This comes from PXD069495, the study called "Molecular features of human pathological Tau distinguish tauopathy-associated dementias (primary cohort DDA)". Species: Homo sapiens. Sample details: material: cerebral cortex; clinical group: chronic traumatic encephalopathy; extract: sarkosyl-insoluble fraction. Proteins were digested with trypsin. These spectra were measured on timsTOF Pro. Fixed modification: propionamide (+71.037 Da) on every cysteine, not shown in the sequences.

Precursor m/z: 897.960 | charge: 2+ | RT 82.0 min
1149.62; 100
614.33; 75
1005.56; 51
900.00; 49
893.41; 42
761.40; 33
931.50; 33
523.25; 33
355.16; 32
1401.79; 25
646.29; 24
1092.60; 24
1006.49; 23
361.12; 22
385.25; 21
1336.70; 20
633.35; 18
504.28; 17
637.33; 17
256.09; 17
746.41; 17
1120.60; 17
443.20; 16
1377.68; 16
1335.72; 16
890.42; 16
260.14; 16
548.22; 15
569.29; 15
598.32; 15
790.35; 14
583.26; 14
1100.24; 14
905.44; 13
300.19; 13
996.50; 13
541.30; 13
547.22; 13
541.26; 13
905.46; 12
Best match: GECVSVGSFINIEEIK
Confidence in the match: 90%
Calculated monoisotopic mass: 1793.8870 Da; Matched intensity: 35%; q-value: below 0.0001; Protein: Signal-induced proliferation-associated 1-like protein 1 (SIPA1L1, O43166); Taxon: Homo sapiens; Neutral mass: 1793.905 Da; Residues whose order the peaks leave open: G1-C3, F9-K16
Explained peaks:
m/z 361.12: b3
m/z 547.22: b5
m/z 614.33: y5-NH3
m/z 646.29: b6
m/z 790.35: b8
m/z 1005.56: y8
m/z 1092.60: y9
m/z 1149.62: y10
m/z 1335.72: y12